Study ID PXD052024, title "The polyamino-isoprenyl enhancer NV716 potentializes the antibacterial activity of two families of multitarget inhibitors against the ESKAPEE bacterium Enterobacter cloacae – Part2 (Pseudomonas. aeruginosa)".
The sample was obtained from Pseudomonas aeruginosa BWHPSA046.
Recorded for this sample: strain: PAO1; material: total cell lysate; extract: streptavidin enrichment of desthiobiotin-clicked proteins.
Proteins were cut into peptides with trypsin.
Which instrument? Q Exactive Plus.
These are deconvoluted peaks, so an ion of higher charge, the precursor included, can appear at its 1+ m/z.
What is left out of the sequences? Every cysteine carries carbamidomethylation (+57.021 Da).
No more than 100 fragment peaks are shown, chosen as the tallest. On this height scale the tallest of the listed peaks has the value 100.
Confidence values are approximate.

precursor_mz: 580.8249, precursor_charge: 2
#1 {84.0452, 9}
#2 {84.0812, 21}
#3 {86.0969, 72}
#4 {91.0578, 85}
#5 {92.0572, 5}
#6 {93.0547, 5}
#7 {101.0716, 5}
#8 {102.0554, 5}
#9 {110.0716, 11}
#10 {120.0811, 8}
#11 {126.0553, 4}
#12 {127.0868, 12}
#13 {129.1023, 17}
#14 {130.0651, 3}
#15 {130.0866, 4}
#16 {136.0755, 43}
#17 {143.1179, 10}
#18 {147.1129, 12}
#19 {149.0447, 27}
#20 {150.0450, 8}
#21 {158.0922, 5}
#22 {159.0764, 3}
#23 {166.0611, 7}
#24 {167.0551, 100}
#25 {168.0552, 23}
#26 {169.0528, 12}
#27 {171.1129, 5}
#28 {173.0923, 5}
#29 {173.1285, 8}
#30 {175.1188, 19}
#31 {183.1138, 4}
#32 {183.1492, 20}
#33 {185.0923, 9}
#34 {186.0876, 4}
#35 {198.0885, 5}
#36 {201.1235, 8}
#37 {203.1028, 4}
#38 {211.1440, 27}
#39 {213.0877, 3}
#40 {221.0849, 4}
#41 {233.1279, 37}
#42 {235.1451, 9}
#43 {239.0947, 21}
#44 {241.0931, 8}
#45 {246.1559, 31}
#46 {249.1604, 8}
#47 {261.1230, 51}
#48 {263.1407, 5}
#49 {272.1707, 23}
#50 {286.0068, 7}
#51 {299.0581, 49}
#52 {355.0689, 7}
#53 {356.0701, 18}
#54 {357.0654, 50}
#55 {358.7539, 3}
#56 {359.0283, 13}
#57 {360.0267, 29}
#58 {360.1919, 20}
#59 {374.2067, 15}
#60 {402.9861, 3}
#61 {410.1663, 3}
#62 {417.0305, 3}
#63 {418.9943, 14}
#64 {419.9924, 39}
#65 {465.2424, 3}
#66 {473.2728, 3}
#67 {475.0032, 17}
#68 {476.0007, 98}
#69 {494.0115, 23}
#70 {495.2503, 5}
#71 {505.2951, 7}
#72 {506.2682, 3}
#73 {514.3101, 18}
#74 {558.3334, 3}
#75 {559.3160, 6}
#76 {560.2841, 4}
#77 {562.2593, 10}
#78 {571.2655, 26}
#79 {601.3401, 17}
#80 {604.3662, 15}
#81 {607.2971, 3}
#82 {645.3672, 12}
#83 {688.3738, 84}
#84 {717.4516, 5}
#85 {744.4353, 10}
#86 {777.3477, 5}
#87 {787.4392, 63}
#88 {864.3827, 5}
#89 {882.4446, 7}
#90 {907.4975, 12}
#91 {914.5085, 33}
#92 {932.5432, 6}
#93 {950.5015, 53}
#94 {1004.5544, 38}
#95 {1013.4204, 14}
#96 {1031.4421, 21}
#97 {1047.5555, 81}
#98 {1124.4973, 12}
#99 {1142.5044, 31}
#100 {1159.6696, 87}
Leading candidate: IPYVSSPK(carb)AR (90%)
Mods: carbamylation on K8
Chemical formula: C52H85N15O15
Monoisotopic mass: 1159.6350 Da
Intensity explained: 29%
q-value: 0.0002
Protein match: Glutamine synthetase (glnA, Q9HU65)
Species: Pseudomonas aeruginosa
Precursor neutral mass: 1159.635 Da
Stretches of unproven order: P7-K8
Fragment ions:
- imm(L/I), 86.0969
- imm(Y), 136.0755
- y1-NH3, 158.0922
- y1, 175.1188
- a2, 183.1492
- b2, 211.1440
- y2, 246.1559
- internal PYV, 360.1919
- b3, 374.2067
- b4, 473.2728
- y4, 514.3101
- y5, 601.3401
- y6, 688.3738
- y7, 787.4392
- y8, 950.5015
- y9, 1047.5555